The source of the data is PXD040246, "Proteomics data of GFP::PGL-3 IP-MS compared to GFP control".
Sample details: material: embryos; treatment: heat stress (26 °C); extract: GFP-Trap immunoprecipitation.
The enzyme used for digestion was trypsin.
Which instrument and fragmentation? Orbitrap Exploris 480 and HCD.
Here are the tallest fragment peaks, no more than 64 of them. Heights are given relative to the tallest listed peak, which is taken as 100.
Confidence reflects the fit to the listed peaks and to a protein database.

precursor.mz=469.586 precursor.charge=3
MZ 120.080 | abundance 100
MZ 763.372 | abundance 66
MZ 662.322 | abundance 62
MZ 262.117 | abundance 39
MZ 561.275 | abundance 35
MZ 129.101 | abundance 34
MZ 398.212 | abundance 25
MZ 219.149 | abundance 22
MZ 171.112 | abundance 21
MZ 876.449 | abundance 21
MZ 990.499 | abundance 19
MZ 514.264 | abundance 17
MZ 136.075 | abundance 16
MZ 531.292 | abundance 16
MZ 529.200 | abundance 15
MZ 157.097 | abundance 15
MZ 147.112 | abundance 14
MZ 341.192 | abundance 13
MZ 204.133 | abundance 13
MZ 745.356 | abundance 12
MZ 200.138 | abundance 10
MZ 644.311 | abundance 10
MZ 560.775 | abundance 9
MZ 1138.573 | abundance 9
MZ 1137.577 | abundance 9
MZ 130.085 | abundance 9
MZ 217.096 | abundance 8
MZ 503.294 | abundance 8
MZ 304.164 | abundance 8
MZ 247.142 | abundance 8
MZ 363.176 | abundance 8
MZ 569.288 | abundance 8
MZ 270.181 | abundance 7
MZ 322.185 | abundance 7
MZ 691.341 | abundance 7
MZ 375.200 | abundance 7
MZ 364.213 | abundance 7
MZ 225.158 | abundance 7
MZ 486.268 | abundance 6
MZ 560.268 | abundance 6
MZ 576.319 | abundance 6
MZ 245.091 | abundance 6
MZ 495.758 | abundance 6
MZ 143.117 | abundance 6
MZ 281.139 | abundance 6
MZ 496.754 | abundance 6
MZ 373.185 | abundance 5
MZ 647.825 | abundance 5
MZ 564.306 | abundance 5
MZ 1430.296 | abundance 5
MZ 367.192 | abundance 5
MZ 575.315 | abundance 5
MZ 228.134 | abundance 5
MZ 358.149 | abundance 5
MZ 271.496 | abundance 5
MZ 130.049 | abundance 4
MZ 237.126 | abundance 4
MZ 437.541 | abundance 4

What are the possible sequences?
LGVFNLTTYGHGK
Chance of being right: 0.99
Alternatives: -

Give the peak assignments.
120.080 -> F immonium, 763.372 -> y7, 662.322 -> y6, 262.117 -> internal-FN, 561.275 -> y5, 129.101 -> y1-H2O, 398.212 -> y4, 219.149 -> internal-VF-CO, 171.112 -> b2, 876.449 -> y8, 990.499 -> y9, 514.264 -> b5-NH3, 136.075 -> Y immonium, 531.292 -> b5, 157.097 -> internal-GV, 147.112 -> y1, 341.192 -> y3, 204.133 -> y2, 745.356 -> y7-H2O, 200.138 -> internal-NL-CO, 644.311 -> y6-H2O, 560.775 -> y10-NH3(2+), 1138.573 -> y10 iso1, 1137.577 -> y10, 130.085 -> y1-NH3, 503.294 -> a5, 304.164 -> internal-GVF, 247.142 -> internal-VF, 569.288 -> y10(2+), 270.181 -> b3, 375.200 -> internal-FNL, 495.758 -> y9(2+), 143.117 -> a2, 281.139 -> y5(2+), 373.185 -> y7-H2O(2+), 228.134 -> internal-NL, 358.149 -> internal-YGH

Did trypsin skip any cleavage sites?
None.